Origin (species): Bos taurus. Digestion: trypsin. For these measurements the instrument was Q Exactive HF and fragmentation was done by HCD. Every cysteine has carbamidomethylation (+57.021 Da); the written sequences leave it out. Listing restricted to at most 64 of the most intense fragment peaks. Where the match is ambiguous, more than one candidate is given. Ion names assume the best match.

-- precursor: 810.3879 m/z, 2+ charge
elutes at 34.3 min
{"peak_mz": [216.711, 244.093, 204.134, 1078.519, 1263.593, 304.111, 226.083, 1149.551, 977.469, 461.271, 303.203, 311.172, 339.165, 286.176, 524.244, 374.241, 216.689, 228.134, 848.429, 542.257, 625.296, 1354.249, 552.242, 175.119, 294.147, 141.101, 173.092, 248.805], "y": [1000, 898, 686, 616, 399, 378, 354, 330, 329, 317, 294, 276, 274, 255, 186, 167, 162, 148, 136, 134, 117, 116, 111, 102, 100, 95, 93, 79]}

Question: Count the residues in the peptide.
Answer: Its length is 15 residues.

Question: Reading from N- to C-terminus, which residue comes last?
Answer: It is lysine (K).

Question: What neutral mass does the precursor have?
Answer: 1618.761 Da, i.e. (m/z − 1.00728) × 2.

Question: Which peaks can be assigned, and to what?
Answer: int AT 173.092, y2+ 204.134, b2-H2O+ 226.083, int NI 228.134, b2+ 244.093, y3-NH3+ 286.176, y3+ 303.203, b3-H2O+ 339.165, y4+ 374.241, y5+ 461.271, b5-H2O+ 524.244, b5+ 542.257, b6-H2O+ 625.296, y8+ 848.429, y9+ 977.469, y10+ 1078.519, y11+ 1149.551, y12+ 1263.593

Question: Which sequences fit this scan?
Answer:
1. ENINATENCISAVGK: almost certain, 99%